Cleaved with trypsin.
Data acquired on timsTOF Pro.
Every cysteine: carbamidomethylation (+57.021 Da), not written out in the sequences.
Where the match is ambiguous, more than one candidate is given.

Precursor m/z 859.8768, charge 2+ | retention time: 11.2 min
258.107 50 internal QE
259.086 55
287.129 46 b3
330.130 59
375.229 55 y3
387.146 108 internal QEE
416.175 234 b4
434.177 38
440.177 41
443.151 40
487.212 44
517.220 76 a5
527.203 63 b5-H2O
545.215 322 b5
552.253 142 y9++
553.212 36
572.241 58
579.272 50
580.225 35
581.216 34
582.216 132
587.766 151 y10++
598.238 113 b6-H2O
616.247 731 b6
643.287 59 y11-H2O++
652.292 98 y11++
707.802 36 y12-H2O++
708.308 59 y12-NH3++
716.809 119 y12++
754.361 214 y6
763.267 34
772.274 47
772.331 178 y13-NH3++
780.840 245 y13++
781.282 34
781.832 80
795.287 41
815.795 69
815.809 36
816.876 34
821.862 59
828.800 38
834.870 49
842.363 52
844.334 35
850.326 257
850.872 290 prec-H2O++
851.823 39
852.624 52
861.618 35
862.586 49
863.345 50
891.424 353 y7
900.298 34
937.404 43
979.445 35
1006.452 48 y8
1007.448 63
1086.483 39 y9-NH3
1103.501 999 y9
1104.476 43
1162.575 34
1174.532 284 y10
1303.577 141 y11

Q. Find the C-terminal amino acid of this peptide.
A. Arginine (R).

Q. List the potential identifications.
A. SAQEEAPDHSYESLR
Probability correct: 99%

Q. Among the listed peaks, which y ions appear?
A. y3, y6, y7, y8, y9, y10, y11, y12 and y13.

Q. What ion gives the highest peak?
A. The peak at m/z 1103.501 is assigned to y9, which represents the last 9 residues (PDHSYESLR), charge 1+.